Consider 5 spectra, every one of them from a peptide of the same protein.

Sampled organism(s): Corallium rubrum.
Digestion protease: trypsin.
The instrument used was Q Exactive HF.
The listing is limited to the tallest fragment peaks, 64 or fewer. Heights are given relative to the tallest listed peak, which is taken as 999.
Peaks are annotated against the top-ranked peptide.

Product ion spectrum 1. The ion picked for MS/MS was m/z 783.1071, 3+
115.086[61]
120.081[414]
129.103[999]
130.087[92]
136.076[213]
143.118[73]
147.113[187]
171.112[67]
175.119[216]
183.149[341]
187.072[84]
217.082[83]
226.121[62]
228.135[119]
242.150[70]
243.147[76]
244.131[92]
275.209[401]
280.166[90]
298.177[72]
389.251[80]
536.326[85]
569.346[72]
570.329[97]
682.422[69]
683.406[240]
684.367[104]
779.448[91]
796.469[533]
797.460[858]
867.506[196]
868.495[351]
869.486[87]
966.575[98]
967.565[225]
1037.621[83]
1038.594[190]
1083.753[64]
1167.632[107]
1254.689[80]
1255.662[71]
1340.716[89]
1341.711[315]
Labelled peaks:
147.113 → y1 +K
275.209 → y2 +K
684.367 → y5 +FFN(deam)
797.460 → y6 +L
868.495 → y7 +A
967.565 → y8 +V
1038.594 → y9 +A
1167.632 → y10 +E
1254.689 → y11 +S
1341.711 → y12 +S
569.346 → b6
682.422 → b7 +I
796.469 → b8 +N
129.103 → y1-H2O
130.087 → y1-NH3
779.448 → b8-NH3
143.118 → internal AV-CO
171.112 → internal AV
217.082 → internal SE
228.135 → internal IN
242.150 → internal AVA
244.131 → internal N(deam)K
280.166 → internal PLS-H2O
298.177 → internal PLS
120.081 → immonium F
Best match: KVGQGVINPLSSEAVALFFN(deam)KK
Posterior probability: 0.85
Could also be: none of these, 0.15

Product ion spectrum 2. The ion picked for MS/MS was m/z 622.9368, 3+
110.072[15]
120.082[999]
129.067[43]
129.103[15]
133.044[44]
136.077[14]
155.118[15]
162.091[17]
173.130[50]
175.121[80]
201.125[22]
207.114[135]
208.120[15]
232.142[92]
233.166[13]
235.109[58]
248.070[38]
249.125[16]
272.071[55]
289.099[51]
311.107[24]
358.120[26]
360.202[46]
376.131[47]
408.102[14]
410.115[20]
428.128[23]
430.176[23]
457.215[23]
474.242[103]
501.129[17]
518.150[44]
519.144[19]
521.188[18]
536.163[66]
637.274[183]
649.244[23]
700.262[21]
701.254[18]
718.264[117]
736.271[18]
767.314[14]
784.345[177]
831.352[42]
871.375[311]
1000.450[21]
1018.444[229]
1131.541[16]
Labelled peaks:
175.121 → y1 +R
232.142 → y2 +G
360.202 → y3 +Q
474.242 → y4 +N
637.274 → y5 +M(diox)
784.345 → y6 +F
871.375 → y7 +S
1018.444 → y8 +F
1131.541 → y9 +I
289.099 → b2 +QC(cam)
376.131 → b3 +S
536.163 → b4 +C(cam)
649.244 → b5 +I
736.271 → b6 +S
457.215 → y4-NH3
767.314 → y6-NH3
1000.450 → y8-H2O
272.071 → b2-NH3
358.120 → b3-H2O
518.150 → b4-H2O
519.144 → b4-NH3
718.264 → b6-H2O
831.352 → b7-H2O
173.130 → internal IS-CO
201.125 → internal IS
207.114 → internal FS-CO
235.109 → internal FS
248.070 → internal C(cam)S
311.107 → internal FM(diox)
408.102 → internal C(cam)SC(cam)
521.188 → internal C(cam)SC(cam)I
120.082 → immonium F
133.044 → immonium C(cam)
Best match: QC(cam)SC(cam)ISIFSFM(diox)NQGR
Posterior probability: 0.90

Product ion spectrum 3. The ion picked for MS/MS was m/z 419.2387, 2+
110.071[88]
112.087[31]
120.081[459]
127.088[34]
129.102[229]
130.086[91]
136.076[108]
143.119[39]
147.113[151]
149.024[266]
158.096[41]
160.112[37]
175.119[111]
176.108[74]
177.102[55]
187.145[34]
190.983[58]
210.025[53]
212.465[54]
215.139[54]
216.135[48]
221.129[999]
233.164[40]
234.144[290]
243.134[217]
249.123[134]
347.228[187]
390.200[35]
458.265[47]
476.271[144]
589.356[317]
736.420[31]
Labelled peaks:
147.113 → y1 +K
234.144 → y2 +S
347.228 → y3 +L
476.271 → y4 +E
589.356 → y5 +I
736.420 → y6 +F
249.123 → b2 +TF
129.102 → y1-H2O
130.086 → y1-NH3
216.135 → y2-H2O
458.265 → y4-H2O
221.129 → a2
215.139 → internal IE-CO
243.134 → internal IE
390.200 → internal FIE
120.081 → immonium F
Best match: TFIELSK
Posterior probability: 0.99

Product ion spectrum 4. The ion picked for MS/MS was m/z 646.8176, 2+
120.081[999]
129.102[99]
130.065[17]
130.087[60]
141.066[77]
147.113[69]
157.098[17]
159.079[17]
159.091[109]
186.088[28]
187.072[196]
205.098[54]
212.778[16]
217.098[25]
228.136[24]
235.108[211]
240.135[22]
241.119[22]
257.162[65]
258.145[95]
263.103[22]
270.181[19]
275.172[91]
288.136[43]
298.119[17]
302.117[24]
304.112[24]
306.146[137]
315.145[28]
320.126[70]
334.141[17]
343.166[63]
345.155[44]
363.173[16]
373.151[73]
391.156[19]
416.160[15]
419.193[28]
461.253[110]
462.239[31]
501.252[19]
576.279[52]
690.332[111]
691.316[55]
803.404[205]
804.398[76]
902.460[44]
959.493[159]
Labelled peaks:
147.113 → y1 +K
275.172 → y2 +Q
461.253 → y3 +W
576.279 → y4 +D
803.404 → y6 +LN
959.493 → y8 +GV
187.072 → b2 +AN(deam)
334.141 → b3 +F
391.156 → b4 +G
129.102 → y1-H2O
130.087 → y1-NH3
257.162 → y2-H2O
258.145 → y2-NH3
373.151 → b4-H2O
159.079 → a2
306.146 → a3
157.098 → internal GV
205.098 → internal FG
228.136 → internal LN
235.108 → internal N(deam)F-CO
263.103 → internal N(deam)F
270.181 → internal GVL
315.145 → internal WQ
320.126 → internal N(deam)FG
416.160 → internal NDW
419.193 → internal N(deam)FGV
120.081 → immonium F
159.091 → immonium W
Best match: AN(deam)FGVLNDWQK
Posterior probability: 0.98

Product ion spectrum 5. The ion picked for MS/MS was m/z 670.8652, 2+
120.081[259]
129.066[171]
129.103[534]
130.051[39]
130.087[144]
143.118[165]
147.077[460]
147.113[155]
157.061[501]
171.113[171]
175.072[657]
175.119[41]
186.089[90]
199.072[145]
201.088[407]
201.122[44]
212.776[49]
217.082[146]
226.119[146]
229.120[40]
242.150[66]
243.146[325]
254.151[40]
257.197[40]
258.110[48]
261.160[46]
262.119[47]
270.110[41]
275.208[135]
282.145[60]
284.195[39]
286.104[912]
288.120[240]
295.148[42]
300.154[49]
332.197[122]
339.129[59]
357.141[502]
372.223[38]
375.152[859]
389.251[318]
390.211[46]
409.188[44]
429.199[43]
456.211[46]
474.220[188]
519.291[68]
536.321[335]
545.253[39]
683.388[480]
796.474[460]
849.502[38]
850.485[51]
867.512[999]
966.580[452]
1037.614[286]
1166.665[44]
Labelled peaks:
147.113 → y1 +K
275.208 → y2 +K
389.251 → y3 +N
536.321 → y4 +F
683.388 → y5 +F
796.474 → y6 +L
867.512 → y7 +A
966.580 → y8 +V
1037.614 → y9 +A
1166.665 → y10 +E
175.072 → b2 +SS
375.152 → b4 +EA
474.220 → b5 +V
545.253 → b6 +A
129.103 → y1-H2O
130.087 → y1-NH3
257.197 → y2-H2O
372.223 → y3-NH3
519.291 → y4-NH3
850.485 → y7-NH3
157.061 → b2-H2O
286.104 → b3-H2O
357.141 → b4-H2O
456.211 → b5-H2O
147.077 → a2
143.118 → internal AV-CO
171.113 → internal AV
199.072 → internal SE-H2O
201.088 → internal EA
217.082 → internal SE
242.150 → internal AVA
243.146 → internal NK
261.160 → internal LF
262.119 → internal FN
270.110 → internal SEA-H2O
282.145 → internal EAV-H2O
284.195 → internal VAL
288.120 → internal SEA
295.148 → internal FF
300.154 → internal EAV
332.197 → internal ALF
409.188 → internal FFN
120.081 → immonium F
Best match: SSEAVALFFNKK
Posterior probability: 0.99

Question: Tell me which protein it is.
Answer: Scleritin (I1VRM5).

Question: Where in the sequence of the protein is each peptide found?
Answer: KVGQGVINPLSSEAVALFFNKK (36-57), SSEAVALFFNKK (46-57), TFIELSK (60-66), ANFGVLNDWQK (78-88), QCSCISIFSFMNQGR (90-104).

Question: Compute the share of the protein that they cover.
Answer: The peptides cover 55 of the 155 residues, i.e. 35%.